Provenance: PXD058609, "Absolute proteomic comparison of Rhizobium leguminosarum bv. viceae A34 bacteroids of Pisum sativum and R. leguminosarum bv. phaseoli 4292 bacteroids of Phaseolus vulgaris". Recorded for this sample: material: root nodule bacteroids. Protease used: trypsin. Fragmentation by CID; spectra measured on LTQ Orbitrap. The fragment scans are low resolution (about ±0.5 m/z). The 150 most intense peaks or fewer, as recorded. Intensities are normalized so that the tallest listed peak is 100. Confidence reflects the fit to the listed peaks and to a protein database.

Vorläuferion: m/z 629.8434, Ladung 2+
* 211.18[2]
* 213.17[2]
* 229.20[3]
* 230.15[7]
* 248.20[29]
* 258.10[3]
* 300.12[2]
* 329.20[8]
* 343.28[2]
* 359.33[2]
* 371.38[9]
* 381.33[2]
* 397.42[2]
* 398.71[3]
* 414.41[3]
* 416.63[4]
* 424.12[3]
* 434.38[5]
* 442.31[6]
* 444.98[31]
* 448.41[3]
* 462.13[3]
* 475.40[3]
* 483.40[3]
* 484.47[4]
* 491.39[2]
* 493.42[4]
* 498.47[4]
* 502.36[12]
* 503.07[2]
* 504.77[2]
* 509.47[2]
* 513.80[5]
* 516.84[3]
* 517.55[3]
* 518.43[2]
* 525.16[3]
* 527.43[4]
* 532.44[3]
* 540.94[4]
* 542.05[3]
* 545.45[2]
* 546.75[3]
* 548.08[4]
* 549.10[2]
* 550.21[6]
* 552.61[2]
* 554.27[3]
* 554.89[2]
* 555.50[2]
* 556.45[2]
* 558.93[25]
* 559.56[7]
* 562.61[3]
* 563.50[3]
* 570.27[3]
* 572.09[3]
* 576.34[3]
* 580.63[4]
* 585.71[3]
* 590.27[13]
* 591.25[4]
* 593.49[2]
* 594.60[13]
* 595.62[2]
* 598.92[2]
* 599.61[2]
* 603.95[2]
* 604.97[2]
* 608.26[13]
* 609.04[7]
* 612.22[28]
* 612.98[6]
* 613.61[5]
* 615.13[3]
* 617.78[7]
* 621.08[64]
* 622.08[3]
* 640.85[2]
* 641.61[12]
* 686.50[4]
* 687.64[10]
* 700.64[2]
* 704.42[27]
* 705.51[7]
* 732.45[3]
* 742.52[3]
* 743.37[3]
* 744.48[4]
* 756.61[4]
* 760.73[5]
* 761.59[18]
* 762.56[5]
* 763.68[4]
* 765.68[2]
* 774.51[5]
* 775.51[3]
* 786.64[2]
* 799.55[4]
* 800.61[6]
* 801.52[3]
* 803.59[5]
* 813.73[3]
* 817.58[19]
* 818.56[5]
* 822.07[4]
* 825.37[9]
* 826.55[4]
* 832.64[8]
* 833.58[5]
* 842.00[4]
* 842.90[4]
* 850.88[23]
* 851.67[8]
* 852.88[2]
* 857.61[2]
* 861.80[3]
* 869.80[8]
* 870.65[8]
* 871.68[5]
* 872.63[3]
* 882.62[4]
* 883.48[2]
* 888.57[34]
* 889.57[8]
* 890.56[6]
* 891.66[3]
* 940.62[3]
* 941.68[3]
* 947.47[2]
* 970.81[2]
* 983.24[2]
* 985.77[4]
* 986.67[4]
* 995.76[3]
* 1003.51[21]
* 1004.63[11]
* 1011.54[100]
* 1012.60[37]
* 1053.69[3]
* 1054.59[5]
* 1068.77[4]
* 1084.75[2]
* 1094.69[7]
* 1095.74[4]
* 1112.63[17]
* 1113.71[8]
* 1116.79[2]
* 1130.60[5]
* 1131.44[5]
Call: AAIDAINRGETK
ID confidence: near certain
Alternatives: -
Chemical formula: C52H91N17O19 | Monoisotopic mass: 1257.6677 Da | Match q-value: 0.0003 | Residues the ladder does not order: none
Ions assigned: 230.15 y2-H2O | 248.20 y2 | 343.28 a4 | 371.38 b4 | 442.31 b5 | 444.98 y8^2 | 502.36 y9^2 | 558.93 y10^2 | 590.27 y5 | 591.25 y5 isotope | 594.60 y11^2 | 621.08 parent-H2O^2 | 704.42 y6 | 705.51 y6 isotope | 817.58 y7 | 818.56 y7 isotope | 825.37 b8 | 826.55 b8 isotope | 882.62 b9 | 883.48 b9 isotope | 888.57 y8 | 889.57 y8 isotope | 1003.51 y9 | 1004.63 y9 isotope | 1011.54 b10 | 1012.60 b10 isotope | 1112.63 b11 | 1113.71 b11 isotope